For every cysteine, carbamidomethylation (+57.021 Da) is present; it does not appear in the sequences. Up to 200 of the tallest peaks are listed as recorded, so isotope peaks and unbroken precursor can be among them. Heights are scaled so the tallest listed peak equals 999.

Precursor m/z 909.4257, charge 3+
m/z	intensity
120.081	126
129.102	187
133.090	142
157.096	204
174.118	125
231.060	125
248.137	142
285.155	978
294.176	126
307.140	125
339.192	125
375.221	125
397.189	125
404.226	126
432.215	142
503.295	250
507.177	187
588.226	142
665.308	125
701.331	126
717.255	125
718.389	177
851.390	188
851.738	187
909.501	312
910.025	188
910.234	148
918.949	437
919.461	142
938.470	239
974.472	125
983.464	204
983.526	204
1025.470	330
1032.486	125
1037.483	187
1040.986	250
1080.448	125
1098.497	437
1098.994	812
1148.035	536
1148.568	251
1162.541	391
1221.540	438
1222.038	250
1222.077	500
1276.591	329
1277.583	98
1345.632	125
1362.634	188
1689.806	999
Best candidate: GVQFVDDEFPTESIHSFGPDVEFK, high
Modifications: none | Formula: C125H176N28O41 | Precursor mass error: +0.2 ppm | Bonds covered: 12 of 23 | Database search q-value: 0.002 | Protein match: Calpain catalytic domain-containing protein (X801_07864, A0A1S8WPI4) | Measured neutral mass: 2725.255 Da | Residues whose order the peaks leave open: G1-V2, P10-I14, F17-E22, F23-K24
Fragment assignments: Imm-F 120.081, a2 129.102, b2 157.096, internal DD 231.060, b3 285.155, y2 294.176, b15^2+ 851.390, y16^2+ 918.949, y8 938.470, y17-18^2+ 974.472, y17^2+ 983.464, y18^2+ 1040.986, y19^2+ 1098.497, y19^2+ isotope 1098.994, y20^2+ 1148.035, y10 1162.541, y21^2+ 1221.540, y21^2+ isotope 1222.038, y22-18^2+ 1276.591, y12-17 1345.632, y15 1689.806

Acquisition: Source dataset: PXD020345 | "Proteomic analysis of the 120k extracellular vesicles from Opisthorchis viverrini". Source species: Opisthorchis viverrini. The study characterises the proteome of purified 120k extracellular vesicles secreted by adult Opisthorchis viverrini liver flukes. The vesicles were split by sequential extraction into surface peptides released by trypsin shaving, intravesicular cargo proteins and membrane proteins. Cargo and membrane proteins were each run on a gel and cut into five slices. The sample: material: 120k extracellular vesicles from adult worm excretory/secretory products; medium: RPMI 1640 with 1% glucose; fraction: gel slice 2. The peptides come from proteins digested with trypsin. Note that the instrument was TripleTOF 6600.